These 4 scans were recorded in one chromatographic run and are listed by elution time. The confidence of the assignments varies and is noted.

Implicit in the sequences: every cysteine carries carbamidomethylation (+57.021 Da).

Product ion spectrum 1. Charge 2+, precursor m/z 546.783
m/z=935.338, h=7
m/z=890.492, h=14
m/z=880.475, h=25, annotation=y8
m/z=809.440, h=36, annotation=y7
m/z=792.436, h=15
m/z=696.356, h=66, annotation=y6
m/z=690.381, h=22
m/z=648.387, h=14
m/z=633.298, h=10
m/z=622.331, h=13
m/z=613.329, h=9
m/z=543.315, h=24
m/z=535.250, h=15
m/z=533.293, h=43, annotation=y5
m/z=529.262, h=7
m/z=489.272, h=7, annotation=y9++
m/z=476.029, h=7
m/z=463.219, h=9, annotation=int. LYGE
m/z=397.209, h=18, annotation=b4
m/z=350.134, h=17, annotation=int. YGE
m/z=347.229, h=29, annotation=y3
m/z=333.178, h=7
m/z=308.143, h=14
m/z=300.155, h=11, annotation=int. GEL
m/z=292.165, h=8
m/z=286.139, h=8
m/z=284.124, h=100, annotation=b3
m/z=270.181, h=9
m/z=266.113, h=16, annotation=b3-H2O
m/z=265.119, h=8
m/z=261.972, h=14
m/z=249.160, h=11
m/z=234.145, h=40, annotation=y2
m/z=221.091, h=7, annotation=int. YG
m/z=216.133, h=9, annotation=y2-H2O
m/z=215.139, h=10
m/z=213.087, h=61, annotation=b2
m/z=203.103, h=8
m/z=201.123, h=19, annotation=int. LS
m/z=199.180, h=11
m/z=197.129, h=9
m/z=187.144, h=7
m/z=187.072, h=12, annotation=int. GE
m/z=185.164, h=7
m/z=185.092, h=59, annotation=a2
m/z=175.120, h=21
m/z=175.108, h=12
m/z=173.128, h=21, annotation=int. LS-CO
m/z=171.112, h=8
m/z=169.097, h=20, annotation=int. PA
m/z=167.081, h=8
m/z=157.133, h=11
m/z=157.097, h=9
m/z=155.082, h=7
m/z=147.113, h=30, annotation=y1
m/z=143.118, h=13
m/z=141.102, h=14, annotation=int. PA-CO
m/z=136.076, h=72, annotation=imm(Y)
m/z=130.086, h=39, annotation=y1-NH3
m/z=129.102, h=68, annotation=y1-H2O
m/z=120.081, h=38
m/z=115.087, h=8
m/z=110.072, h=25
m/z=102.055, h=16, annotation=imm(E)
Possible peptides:
1) N(deam)PALYGELSK, 99%
Mods: deamidation on N1; Molecular formula: C49H77N11O17

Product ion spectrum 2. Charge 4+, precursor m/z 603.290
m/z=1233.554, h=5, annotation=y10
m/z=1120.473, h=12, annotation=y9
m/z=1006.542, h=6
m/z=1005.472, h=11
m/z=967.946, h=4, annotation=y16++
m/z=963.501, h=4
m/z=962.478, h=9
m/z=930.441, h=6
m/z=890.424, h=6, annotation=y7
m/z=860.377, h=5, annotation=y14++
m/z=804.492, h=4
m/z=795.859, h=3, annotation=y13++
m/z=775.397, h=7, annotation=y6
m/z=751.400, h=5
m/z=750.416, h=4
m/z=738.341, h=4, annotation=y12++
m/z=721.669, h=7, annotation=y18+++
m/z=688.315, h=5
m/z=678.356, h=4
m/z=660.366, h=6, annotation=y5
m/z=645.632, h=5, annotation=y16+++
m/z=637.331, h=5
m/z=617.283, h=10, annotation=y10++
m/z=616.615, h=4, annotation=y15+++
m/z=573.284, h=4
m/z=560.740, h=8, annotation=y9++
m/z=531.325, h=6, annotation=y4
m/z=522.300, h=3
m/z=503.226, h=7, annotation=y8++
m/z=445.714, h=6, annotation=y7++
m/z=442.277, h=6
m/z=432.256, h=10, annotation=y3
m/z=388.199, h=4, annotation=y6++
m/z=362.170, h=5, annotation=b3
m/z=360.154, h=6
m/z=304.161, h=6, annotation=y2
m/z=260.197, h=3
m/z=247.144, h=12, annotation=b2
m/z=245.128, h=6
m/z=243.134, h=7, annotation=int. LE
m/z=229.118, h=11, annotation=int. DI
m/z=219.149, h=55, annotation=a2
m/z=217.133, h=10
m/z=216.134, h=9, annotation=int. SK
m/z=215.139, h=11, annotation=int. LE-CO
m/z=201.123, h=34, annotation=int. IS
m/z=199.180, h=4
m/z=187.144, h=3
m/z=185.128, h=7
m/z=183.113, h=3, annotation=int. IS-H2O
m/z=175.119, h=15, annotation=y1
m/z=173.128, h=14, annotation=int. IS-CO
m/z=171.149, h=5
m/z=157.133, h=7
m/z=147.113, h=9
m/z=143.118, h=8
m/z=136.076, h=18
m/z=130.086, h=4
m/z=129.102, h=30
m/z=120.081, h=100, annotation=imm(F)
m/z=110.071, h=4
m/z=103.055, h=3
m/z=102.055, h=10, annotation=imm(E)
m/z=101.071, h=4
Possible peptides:
1) FVDISKEDLELDDDDEVKER via the M+1 peak, 99%
Mods: none; Molecular formula: C102H161N25O42

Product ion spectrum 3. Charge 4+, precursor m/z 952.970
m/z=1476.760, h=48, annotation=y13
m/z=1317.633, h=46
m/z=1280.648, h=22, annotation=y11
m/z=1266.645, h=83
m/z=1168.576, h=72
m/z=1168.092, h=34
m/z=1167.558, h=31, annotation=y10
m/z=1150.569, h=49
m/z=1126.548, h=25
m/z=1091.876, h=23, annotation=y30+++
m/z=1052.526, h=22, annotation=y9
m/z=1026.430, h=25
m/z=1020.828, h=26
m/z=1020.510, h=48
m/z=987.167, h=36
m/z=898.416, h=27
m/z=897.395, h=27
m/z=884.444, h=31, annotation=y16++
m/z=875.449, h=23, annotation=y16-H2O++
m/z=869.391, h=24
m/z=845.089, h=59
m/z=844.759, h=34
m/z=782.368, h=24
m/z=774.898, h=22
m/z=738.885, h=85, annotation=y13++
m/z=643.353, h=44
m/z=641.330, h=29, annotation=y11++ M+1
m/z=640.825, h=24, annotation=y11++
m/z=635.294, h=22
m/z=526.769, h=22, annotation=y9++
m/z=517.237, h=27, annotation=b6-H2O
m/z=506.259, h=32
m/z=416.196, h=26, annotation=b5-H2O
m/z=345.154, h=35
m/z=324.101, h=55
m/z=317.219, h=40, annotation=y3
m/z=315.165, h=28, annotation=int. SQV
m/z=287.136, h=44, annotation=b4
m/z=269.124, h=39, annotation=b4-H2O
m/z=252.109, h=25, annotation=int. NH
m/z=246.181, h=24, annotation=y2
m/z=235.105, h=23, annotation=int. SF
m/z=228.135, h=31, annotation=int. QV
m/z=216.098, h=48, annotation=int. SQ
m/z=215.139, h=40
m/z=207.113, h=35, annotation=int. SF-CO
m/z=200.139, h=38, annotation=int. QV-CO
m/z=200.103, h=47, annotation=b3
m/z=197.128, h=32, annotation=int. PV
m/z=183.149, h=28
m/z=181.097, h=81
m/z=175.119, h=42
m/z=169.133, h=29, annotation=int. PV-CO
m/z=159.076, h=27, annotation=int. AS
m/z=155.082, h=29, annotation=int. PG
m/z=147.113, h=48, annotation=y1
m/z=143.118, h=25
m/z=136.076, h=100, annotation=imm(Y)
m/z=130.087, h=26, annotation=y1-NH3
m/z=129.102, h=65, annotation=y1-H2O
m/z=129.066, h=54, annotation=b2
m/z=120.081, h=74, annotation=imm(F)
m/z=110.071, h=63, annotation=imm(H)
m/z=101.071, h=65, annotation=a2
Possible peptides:
1) GAASFTSQVIIM(ox)NHPGQIGN(deam)GYAPVLDCHTSHIAVK via the M+1 peak, 80%

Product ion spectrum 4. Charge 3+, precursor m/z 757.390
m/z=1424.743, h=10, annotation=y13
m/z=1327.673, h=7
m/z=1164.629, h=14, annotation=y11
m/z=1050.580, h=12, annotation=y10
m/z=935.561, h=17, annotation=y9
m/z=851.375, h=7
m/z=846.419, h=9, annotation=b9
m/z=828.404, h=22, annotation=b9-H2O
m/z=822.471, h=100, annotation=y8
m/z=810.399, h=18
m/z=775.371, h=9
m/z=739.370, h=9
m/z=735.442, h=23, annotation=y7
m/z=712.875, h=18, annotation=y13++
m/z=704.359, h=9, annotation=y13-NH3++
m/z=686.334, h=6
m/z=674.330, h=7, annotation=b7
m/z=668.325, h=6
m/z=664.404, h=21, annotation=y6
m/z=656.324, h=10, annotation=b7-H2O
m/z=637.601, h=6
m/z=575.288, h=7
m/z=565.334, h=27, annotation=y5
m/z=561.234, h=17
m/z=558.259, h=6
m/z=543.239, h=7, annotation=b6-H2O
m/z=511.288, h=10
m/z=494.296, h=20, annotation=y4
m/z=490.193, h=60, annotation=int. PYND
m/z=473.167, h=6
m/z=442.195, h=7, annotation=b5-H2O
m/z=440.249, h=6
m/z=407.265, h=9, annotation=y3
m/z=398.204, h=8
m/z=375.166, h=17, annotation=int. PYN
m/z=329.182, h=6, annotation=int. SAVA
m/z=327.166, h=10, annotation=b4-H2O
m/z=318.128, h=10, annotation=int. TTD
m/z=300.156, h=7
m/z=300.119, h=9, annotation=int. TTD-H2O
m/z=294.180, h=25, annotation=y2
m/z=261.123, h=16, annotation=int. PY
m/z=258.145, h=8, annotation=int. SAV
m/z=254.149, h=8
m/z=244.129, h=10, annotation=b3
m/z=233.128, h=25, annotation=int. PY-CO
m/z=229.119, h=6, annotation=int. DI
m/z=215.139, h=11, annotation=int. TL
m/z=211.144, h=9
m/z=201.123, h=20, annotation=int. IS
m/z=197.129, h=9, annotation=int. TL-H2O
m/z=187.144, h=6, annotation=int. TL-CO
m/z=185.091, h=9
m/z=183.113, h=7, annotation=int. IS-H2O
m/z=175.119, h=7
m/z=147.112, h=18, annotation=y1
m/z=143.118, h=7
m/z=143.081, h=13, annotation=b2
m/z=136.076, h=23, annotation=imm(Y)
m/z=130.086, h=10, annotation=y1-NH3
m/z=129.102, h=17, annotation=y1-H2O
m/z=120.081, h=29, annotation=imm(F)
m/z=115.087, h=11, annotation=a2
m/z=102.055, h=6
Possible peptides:
1) AATTDTLTAPYNDISAVASLFK, 75%

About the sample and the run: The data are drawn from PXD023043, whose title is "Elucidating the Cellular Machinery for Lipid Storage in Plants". This one is from Nicotiana benthamiana. Leaf lysate GFP-Trap affinity capture, SDS elution, stacking-gel concentration, reduction/alkylation, in-gel trypsin digestion; nanoLC (EASY-nLC 1000, PepMap C18) MS/MS on Q Exactive. Sample details: material: leaf GFP affinity capture eluate; extract: GFP-Trap pull-down, in-gel trypsin digest. Enzyme used for proteolysis: trypsin. Recorded on Q Exactive.